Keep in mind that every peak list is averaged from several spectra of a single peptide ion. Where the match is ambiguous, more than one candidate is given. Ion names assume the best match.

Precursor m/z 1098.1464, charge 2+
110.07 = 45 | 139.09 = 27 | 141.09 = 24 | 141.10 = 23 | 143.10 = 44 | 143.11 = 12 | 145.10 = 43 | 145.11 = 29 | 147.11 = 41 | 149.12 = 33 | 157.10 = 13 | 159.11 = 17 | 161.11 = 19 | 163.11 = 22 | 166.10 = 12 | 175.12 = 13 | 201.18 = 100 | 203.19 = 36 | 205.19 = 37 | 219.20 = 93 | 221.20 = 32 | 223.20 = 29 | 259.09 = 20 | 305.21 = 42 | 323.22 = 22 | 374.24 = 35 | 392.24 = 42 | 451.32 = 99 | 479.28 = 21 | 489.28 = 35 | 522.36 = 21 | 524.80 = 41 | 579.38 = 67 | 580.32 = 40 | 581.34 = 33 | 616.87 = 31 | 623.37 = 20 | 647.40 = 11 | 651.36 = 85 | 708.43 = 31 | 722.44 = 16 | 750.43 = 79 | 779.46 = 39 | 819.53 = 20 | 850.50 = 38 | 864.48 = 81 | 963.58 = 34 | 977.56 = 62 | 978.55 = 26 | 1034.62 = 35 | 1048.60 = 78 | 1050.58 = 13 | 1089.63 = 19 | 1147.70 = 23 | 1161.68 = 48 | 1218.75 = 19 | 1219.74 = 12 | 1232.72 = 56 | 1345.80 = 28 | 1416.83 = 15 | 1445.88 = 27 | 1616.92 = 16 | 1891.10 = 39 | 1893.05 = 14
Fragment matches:
y1 451.32
y2 522.36
y3 579.38
y4 708.43
y5 779.46
y6 850.50
y7 963.58
y8 1034.62
y9 1147.70
y10 1218.75
y12 1445.88
b1 392.24
b2 479.28
b3 580.32
b4 651.36
b5 750.43
b6 864.48
b7 977.56
b8 1048.60
b9 1161.68
b10 1232.72
b11 1345.80
b12 1416.83
b14 1616.92
a4 623.37
a5 722.44
parent-17(2+) 1089.63
tag ion 305.21
b7 13C 978.55
y10 13C 1219.74
Candidate: (+304.21)-SSTAVNLALALAAEGAK(+304.21) 99%
Modifications: an iTRAQ 8-plex tag on the N-terminus and an iTRAQ 8-plex tag on K17; Theoretical neutral mass: 2194.2783 Da; Share of listed intensity explained: 53%; From protein: Iron-sulfur cluster carrier protein (mrp, P0AF08); Protein positions: 122-138; Order taken from the database: none

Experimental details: Sample species: Escherichia coli. Fragmentation method: HCD.